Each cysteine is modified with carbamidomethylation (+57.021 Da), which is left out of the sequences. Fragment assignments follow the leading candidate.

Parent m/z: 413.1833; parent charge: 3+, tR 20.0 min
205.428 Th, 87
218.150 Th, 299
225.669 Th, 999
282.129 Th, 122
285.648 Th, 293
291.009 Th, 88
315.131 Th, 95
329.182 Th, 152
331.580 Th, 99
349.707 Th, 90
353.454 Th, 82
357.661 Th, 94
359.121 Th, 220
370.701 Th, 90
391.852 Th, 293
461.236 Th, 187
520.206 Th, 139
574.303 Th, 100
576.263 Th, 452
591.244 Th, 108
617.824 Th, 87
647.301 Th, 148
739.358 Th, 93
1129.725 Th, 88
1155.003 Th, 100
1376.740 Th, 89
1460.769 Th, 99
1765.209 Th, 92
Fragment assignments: y2 218.150 | int(NEA) 315.131 | y3-H2O 329.182 | int(DNE) 359.121 | precursor-CH4SO+++ 391.852 | y4 461.236 | b4 520.206 | y5 576.263 | b5 591.244 | y6 647.301
Assignment: M[Oxidation]EKDAADNEAK, probability 99%
Formula: C48H80N14O22S | Intensity explained: 43% | Cleavages seen: 5 of 10

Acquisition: The proteins had been digested by trypsin. The fragmentation method was HCD, and the measurements were made on Orbitrap Exploris 480.